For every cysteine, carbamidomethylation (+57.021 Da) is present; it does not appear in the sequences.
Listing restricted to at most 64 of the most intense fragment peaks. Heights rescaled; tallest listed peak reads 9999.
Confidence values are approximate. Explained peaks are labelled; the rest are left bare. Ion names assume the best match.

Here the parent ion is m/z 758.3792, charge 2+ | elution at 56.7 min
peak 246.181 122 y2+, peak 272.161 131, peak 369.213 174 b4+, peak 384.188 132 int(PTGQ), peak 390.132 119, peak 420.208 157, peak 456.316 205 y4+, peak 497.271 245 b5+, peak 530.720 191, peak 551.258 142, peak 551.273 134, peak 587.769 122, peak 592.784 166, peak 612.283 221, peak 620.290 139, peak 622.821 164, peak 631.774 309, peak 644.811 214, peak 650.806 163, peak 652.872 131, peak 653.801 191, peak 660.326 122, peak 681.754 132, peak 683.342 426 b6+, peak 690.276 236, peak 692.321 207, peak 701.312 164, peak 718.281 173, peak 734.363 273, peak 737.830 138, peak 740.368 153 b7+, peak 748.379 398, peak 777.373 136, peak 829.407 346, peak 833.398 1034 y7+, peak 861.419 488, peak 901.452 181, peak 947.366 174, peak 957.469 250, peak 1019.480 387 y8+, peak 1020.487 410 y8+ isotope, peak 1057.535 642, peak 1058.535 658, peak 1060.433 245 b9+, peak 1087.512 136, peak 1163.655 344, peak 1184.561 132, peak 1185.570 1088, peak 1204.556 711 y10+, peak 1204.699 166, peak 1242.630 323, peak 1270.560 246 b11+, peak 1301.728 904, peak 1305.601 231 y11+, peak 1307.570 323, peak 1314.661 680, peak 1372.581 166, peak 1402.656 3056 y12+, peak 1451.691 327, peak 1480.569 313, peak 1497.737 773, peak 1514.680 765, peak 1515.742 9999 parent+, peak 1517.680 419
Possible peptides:
- LPTGQWGCCPLVK - very strong
Elemental formula: C67H106N18O18S2
Error: +4.3 ppm
Matched intensity: 55%
Bond coverage: 9 of 12

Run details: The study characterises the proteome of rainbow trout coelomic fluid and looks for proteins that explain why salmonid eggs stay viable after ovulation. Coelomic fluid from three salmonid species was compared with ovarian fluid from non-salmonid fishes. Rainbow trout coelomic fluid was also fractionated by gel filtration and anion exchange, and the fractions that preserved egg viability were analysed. Proteins were subjected to digestion with trypsin. What were the spectra measured on? timsTOF Pro.